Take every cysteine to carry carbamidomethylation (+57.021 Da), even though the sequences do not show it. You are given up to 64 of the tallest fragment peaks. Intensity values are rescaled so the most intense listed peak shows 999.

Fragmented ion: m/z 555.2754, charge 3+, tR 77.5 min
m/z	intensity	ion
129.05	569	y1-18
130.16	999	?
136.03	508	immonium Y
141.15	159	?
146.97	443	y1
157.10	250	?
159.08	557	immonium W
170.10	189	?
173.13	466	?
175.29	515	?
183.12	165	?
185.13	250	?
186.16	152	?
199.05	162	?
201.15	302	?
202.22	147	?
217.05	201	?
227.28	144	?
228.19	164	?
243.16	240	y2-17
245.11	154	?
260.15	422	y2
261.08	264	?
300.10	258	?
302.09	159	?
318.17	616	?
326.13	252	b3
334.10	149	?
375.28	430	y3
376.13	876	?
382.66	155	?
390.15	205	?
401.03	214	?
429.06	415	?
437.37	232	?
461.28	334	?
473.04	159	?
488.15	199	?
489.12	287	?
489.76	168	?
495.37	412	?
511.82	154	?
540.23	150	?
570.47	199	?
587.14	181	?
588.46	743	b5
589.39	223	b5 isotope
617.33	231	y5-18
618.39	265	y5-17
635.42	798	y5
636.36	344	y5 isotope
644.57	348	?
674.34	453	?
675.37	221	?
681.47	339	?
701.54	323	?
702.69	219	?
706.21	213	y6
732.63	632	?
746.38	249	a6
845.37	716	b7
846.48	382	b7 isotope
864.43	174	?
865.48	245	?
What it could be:
1) STHFDWALAPYDIK, probability 0.99
PTMs: none
Precursor mass error: +0.1 ppm
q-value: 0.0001
Order taken from the database: S1-H3, F4-D5, W6-A7, P10-Y11

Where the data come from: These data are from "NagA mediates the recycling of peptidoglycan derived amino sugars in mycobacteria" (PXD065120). The origin of the sample is Mycolicibacterium smegmatis. The protease used was trypsin. Data were collected on Orbitrap Fusion. The fragment scans are low resolution (about ±0.5 m/z).